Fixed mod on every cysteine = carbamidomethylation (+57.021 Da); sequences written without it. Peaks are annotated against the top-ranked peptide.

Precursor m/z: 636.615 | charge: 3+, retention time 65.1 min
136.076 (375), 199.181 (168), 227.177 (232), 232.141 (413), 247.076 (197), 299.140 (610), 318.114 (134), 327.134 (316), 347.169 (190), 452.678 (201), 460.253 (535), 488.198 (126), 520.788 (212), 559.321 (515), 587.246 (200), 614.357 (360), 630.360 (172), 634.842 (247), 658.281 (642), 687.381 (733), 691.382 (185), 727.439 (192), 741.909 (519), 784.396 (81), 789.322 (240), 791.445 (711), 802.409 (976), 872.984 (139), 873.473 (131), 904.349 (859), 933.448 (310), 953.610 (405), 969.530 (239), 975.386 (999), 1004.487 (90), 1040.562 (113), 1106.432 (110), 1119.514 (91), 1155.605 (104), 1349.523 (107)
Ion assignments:
232.14	y2 +GR
347.17	y3 +D
460.25	y4 +L
559.32	y5 +V
630.36	y6 +A
687.38	y7 +G
802.41	y8 +D
933.45	y9 +M
1004.49	y10 +A
1119.51	y11 +D
587.25	b5
658.28	b6 +A
789.32	b7 +M
904.35	b8 +D
452.68	b8++
975.39	b9 +A
488.20	b9++
1106.43	b10 +M
1349.52	b13 +DGA
784.40	y8-H2O
247.08	int(MD)
318.11	int(DAM)
Candidate peptides: {"RDAEDAMDAMDGAVLDGR": "99%"}
Modified residues: none | Molecular formula: C74H122N24O31S2 | Calculated monoisotopic mass: 1906.8149 Da | Explained intensity: 60% | Cleavages seen: 12 of 17 | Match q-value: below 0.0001 | Protein match: Serine/arginine-rich splicing factor 2 (Srsf2, Q62093) | Residues: 66-83 | Measured neutral mass: 1906.823 Da | Residues whose order the peaks leave open: R1-D5, G17-R18

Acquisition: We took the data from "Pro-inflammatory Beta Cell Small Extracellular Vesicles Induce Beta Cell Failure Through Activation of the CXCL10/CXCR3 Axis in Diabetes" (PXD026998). This sample is of Mus musculus origin. Pelleted small EVs lysed in 2% SDS, BCA quantified, trypsin digested overnight; nanoLC-MS/MS on Orbitrap Fusion Lumos in data-dependent mode; MaxQuant/Andromeda search against mouse SwissProt, label-free with match between runs. Experimental condition: strain: MIN6; material: small extracellular vesicles from beta cells. Proteolytic enzyme: trypsin. The peptide ions were fragmented by HCD; the mass spectrometer was Orbitrap Fusion Lumos.